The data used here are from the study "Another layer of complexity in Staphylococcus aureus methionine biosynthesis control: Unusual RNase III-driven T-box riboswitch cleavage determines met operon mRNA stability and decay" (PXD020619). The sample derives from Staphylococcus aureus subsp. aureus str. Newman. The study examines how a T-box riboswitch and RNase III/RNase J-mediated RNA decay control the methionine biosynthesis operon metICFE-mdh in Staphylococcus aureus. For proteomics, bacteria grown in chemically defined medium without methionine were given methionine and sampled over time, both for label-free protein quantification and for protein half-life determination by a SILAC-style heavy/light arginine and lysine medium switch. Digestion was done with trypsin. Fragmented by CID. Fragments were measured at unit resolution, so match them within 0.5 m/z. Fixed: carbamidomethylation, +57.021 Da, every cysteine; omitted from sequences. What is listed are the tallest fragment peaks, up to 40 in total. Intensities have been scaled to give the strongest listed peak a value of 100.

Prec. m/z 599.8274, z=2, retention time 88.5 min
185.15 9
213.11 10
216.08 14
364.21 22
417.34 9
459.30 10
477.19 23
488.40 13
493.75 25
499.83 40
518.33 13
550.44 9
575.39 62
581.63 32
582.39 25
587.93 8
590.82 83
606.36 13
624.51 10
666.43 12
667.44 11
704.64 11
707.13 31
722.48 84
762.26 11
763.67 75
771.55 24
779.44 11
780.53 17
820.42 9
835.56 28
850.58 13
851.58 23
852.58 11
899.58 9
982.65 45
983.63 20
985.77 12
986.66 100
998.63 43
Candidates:
1. SIYLFGTVNGK (confidence 0.99)
Modified residues: none; Calculated monoisotopic mass: 1197.6394 Da; Precursor mass error: +0.7 ppm; Bonds covered: 6 of 10; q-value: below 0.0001; Neutral mass: 1197.640 Da; Order not shown by the fragments: S1-I2, V8-K11
Peaks accounted for: [(417.34, "y4"), (518.33, "y5"), (575.39, "y6"), (722.48, "y7"), (835.56, "y8"), (998.63, "y9"), (499.83, "y9(2+)"), (364.21, "b3"), (477.19, "b4"), (624.51, "b5"), (459.30, "b4-H2O"), (606.36, "b5-H2O"), (590.82, "precursor-H2O(2+)")]